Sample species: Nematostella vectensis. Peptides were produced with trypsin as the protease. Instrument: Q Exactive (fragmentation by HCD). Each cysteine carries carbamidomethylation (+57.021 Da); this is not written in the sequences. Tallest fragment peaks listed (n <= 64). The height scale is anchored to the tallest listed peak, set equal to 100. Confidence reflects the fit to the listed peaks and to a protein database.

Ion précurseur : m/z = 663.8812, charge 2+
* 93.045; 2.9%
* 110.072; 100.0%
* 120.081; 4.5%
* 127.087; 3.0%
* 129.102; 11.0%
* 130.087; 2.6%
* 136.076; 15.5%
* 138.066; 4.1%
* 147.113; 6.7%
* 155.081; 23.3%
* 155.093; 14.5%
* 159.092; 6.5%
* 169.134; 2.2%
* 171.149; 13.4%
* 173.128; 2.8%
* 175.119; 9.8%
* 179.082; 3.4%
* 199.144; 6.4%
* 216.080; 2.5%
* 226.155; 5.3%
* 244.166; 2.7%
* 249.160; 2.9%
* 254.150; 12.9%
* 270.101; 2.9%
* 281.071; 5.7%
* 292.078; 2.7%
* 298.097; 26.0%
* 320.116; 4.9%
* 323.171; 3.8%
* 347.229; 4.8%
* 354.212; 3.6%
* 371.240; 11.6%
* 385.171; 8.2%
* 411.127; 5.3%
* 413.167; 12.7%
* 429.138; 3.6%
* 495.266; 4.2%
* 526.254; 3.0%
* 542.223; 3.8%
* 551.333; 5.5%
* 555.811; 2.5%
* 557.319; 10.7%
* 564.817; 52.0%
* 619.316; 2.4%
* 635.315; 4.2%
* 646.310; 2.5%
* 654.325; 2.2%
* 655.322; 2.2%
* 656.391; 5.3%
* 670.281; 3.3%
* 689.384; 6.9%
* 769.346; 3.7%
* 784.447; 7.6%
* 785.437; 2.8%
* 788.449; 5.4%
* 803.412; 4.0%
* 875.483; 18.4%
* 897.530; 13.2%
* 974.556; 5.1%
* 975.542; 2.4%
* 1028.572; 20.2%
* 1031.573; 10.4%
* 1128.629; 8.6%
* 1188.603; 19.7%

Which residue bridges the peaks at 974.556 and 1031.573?
Delta = 57.017; match: glycine (G) (residue mass 57.021).

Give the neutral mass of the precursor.
1325.748 Da, from (m/z − 1.00728) × 2.

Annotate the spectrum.
y1 +K 147.113 | y3 +SL 347.229 | y6 +ENV 689.384 | y7 +V 788.449 | y8 +S 875.483 | y9 +V 974.556 | y10 +G 1031.573 | y11 +P 1128.629 | y11 2+ 564.817 | b2 +VV 199.144 | y1-H2O 129.102 | y1-NH3 130.087 | y11-H2O 2+ 555.811 | a2 171.149 | internal VPG 254.150

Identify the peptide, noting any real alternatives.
{"VVPGVSVENVSLK": "90%"}
Likely also present: HCMLQVWPVR (2+), giving y1 175.119 | b2 298.097 | y3 371.240 | b3 429.138 | b4 542.223 | y4 557.319 | y5 656.391 | b5 670.281 | b6 769.346 | y6 784.447 | y7 897.530 | y8 1028.572 | y9 1188.603